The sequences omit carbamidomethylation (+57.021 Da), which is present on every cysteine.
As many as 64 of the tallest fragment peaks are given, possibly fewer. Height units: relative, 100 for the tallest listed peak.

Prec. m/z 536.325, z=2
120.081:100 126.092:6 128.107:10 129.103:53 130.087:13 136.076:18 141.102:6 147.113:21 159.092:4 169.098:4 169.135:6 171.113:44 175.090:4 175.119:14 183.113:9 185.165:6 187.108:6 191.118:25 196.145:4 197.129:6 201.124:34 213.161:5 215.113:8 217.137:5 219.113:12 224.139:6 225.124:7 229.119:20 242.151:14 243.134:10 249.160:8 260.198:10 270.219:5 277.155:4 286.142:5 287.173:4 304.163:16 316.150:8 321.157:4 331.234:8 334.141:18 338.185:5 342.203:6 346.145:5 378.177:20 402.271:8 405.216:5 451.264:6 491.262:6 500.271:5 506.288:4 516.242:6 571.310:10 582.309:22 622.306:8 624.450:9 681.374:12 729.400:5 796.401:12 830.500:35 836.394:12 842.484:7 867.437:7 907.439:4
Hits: {"(ac)-AKSDLLAALK": "likely"}
Neutral mass: 1070.635 Da
What each peak is:
129.103,y1-H2O
130.087,y1-NH3
147.113,y1
224.139,b2-H2O
225.124,b2-NH3
242.151,b2
260.198,y2
331.234,y3
402.271,y4
830.500,y8

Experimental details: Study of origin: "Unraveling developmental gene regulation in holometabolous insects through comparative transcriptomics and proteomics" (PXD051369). Sampled organism(s): Bombyx mori. Sample conditions: material: whole animal; time: pupa, day 3 post-pupation; stage: pupa. Digestion protease: trypsin. For these measurements the instrument was Orbitrap Exploris 480 and fragmentation was done by HCD.